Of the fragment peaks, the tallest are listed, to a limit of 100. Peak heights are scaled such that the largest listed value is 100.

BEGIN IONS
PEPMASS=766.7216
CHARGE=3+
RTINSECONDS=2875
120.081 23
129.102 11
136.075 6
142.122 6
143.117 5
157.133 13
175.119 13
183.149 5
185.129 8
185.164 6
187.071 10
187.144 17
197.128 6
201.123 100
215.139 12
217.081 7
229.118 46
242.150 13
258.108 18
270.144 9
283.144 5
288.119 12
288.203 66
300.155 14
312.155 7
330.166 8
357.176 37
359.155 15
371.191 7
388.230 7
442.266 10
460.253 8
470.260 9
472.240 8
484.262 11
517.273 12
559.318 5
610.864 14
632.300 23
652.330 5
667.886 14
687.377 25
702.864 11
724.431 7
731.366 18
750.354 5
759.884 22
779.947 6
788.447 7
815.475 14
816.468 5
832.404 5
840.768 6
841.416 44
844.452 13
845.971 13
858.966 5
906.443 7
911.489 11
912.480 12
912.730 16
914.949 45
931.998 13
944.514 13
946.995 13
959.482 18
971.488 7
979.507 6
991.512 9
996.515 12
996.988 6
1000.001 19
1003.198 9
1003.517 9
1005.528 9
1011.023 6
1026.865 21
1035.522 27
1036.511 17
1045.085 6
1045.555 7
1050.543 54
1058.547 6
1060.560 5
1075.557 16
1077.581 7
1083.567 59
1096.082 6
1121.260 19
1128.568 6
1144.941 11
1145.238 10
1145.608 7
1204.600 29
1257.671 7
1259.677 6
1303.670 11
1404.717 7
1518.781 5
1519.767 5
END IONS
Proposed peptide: DIAGLFYNTVEMEKGAVGDIR [almost certain, 99%]
Modifications: none
Bond coverage: 17 of 20
Species: Akkermansia muciniphila
Observed mass: 2297.143 Da
Identified fragments: 175.119: y1+; 288.203: y2+; 460.253: y4+; 559.318: y5+; 687.377: y7+; 815.475: y8+; 944.514: y9+; 1075.557: y10+; 1204.600: y11+; 1303.670: y12+; 652.330: y12++; 1404.717: y13+; 702.864: y13++; 759.884: y14++; 841.416: y15++; 914.949: y16++; 971.488: y17++; 1000.001: y18++; 1035.522: y19++; 229.118: b2+; 300.155: b3+; 357.176: b4+; 470.260: b5+; 832.404: y15-H2O++; 906.443: y16-NH3++; 201.123: a2+; 442.266: a5+; 157.133: internal IA-CO; 185.129: internal IA; 242.150: internal IAG; 120.081: imm. F; 136.075: imm. Y
Further peaks fit a co-eluting peptide: ITDAAIVAAATLSDRYISDRFLPDKAVDLVDEAAAR [z=5] - 215.139: b2+; 330.166: b3+; 388.230: y4+; 472.240: b5+; 517.273: y5+; 632.300: y6+; 731.366: y7+; 844.452: y8+; 959.482: y9+; 1058.547: y10+

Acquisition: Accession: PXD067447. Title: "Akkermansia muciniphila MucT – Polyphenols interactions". The sample analysed here came from Akkermansia muciniphila ATCC BAA-835. Sample details: strain: MucT (ATCC BAA-835); material: cells; medium: basal medium; treatment: vehicle control; time: 12 h. enzyme=trypsin. Measured on Orbitrap Exploris 480 (HCD).